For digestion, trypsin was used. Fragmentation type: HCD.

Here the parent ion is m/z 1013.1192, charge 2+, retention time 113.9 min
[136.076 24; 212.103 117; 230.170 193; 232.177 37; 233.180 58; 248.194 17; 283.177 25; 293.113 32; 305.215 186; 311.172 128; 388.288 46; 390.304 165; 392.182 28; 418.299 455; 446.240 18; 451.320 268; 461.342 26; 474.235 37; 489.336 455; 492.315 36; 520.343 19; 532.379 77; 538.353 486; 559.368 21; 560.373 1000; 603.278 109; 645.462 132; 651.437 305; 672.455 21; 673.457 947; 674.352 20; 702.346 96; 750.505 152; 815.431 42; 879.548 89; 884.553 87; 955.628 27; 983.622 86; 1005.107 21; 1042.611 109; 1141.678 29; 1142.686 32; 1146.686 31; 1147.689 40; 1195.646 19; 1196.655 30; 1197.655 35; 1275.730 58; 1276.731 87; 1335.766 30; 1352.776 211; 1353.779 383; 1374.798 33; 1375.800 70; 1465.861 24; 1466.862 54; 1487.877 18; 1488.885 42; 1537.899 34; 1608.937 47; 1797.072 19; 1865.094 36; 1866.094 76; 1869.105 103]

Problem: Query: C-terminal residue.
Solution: Lysine (K)

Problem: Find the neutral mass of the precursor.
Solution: Evaluating 2 × (m/z − 1.00728) gives 2024.224 Da.

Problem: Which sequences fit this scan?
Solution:
1) [TMTpro]-LAALPNVYEVISK[TMTpro]	very strong, 99%

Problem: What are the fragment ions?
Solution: b3 = 560.373, b4 = 673.457, y2 = 538.353, b1 = 418.299, b2 = 489.336, y3 = 651.437, y1 = 451.320, y9 = 1352.776, whole tag = 305.215, a1 = 390.304, y4 = 750.505, a4 = 645.462, int(PNV) = 311.172, int(PN) = 212.103, y6 = 1042.611, int(PNVYE) = 603.278, int(PNVYEV) = 702.346, y5 = 879.548, b9 13C = 1276.731, b6 = 884.553, b7 = 983.622, a3 = 532.379, b9 = 1275.730, b8 13C = 1147.689, int(PNVY) = 474.235, b10 = 1374.798, int(YE) = 293.113, y7 13C = 1142.686, b8 = 1146.686, y7 = 1141.678, int(VYE) = 392.182, a7 = 955.628, a2 = 461.342, imm. Y = 136.076, y10 = 1465.861, y2-H2O = 520.343, b11 = 1487.877

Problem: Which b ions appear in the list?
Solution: b1, b2, b3, b4, b6, b7, b8, b9, b10 and b11.